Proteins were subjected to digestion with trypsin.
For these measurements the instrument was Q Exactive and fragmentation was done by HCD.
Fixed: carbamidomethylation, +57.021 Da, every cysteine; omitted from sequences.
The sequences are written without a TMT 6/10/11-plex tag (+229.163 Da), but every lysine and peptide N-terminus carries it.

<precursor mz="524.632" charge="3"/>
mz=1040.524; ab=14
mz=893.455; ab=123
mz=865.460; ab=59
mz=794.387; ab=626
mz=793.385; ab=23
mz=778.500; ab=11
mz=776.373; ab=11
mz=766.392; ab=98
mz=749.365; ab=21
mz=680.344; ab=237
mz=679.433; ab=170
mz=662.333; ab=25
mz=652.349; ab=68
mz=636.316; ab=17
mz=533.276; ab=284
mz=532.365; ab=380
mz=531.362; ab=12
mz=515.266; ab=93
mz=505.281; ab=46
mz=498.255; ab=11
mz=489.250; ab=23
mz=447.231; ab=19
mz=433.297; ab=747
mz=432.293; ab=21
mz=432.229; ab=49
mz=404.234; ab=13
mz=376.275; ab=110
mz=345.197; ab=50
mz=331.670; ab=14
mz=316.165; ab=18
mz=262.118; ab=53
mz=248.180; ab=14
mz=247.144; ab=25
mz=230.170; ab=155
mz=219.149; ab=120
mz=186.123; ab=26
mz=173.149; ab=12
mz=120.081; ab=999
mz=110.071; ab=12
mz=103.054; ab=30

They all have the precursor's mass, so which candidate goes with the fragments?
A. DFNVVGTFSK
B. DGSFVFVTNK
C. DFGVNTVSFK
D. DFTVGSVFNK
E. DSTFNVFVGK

E, namely DSTFNVFVGK. Matched b and y ion counts: 2 for A, 4 for B, 2 for C, 2 for D and 12 for E.

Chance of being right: 99%
Assignments: 120.081 = Imm-F, 219.149 = VF-CO internal, 230.170 = whole tag, 247.144 = VF internal, 262.118 = FN internal, 345.197 = b1, 376.275 = y1, 404.234 = a2, 432.229 = b2, 433.297 = y2, 505.281 = a3, 515.266 = b3-H2O, 532.365 = y3, 533.276 = b3, 652.349 = a4, 662.333 = b4-H2O, 679.433 = y4, 680.344 = b4, 766.392 = a5, 776.373 = b5-H2O, 778.500 = y5, 794.387 = b5, 865.460 = a6, 893.455 = b6, 1040.524 = b7